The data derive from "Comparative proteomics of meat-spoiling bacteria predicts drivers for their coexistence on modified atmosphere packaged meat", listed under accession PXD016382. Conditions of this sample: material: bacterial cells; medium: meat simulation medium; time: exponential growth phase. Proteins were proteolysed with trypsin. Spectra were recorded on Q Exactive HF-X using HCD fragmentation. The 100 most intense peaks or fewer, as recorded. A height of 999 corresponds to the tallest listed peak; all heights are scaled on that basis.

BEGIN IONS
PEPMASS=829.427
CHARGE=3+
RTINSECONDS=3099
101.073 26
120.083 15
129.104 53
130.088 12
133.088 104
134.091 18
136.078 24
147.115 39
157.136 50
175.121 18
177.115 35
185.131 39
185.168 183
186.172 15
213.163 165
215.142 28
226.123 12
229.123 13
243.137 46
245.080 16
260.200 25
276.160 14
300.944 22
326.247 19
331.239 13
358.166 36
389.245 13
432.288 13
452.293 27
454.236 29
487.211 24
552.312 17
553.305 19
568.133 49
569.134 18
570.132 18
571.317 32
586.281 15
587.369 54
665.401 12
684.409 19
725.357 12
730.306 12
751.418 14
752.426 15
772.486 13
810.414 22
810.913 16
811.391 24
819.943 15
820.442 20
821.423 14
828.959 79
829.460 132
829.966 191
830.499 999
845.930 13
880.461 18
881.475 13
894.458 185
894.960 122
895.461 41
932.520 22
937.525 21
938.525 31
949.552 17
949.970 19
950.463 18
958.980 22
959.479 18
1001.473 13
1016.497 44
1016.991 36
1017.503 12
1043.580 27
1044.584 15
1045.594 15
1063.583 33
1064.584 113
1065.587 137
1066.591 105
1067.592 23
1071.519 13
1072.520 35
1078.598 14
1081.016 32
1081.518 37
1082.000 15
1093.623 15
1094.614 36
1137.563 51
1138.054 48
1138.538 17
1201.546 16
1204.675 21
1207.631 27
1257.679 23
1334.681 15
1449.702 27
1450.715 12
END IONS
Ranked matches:
  IVIEDEPAGIDC[Carbamidomethyl]ELC[Carbamidomethyl]GKPMVIK	99%
Modifications: carbamidomethylation on C12 and carbamidomethylation on C15
Monoisotopic mass: 2485.2267 Da
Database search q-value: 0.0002
Residues whose order the peaks leave open: I1-V2, G9-I10, C12-L14, G16-K17, P18-V20
What each peak is: [(147.115, "y1"), (260.200, "y2"), (587.369, "y5"), (772.486, "y7"), (932.520, "y8"), (1334.681, "y11"), (1449.702, "y12"), (725.357, "y12++"), (810.414, "y14++"), (845.930, "y15++"), (894.458, "y16++"), (958.980, "y17++"), (1016.497, "y18++"), (1081.016, "y19++"), (1137.563, "y20++"), (213.163, "b2"), (326.247, "b3"), (129.104, "y1-H2O"), (130.088, "y1-NH3"), (949.970, "y17-H2O++"), (552.312, "b5-H2O"), (185.168, "a2"), (226.123, "int(PAG)"), (358.166, "int(IED)"), (454.236, "int(PAGID)"), (487.211, "int(IEDE)"), (186.172, "a2 13C"), (810.913, "y14++ 13C"), (894.960, "y16++ 13C"), (895.461, "y16++ 13C2"), (959.479, "y17++ 13C"), (1016.991, "y18++ 13C"), (1081.518, "y19++ 13C"), (1450.715, "y12 13C")]